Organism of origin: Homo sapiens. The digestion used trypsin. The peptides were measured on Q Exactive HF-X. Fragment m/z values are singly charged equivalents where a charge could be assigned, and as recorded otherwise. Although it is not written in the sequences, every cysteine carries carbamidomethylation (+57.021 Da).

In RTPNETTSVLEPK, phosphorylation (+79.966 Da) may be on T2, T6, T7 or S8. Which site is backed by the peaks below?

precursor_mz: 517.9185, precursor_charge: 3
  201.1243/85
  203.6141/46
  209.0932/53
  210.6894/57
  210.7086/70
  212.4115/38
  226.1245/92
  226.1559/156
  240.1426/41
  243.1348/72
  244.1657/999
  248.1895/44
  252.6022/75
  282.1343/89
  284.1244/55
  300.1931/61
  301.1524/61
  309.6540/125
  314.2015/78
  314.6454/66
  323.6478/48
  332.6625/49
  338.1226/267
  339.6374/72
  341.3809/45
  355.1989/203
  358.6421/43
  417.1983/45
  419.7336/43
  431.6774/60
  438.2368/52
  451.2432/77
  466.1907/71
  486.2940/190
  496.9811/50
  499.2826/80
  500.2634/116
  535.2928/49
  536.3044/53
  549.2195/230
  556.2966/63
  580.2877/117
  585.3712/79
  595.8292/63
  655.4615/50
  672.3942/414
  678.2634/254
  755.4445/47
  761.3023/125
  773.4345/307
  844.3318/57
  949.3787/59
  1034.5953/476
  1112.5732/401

The modified site is T2, giving RT[Phospho]PNETTSVLEPK. It is T2, and not T6, that fits b2 at 338.1226, b4 at 549.2195 and b5 at 678.2634. Looking at b2 at 338.1226, b5 at 678.2634 and y7 at 773.4345, the match is with T2, not with T7. The assignment to T2 agrees with b2 at 338.1226, y6 at 672.3942 and y7 at 773.4345, while the assignment to S8 does not.

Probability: 99%
Matched peaks:
y2	244.1657
y6	672.3942
y7	773.4345
b2	338.1226
b5	678.2634
b4	549.2195
y3-H2O	355.1989
y4	486.2940
y2-H2O	226.1559
b6-H2O	761.3023
b5-H3PO4	580.2877
b4-H3PO4++	226.1245
b4-H3PO4	451.2432
b5++	339.6374
internal-LE	243.1348
internal-SVL	300.1931
b7-H2O++	431.6774
b8-H2O	949.3787
b2-H3PO4	240.1426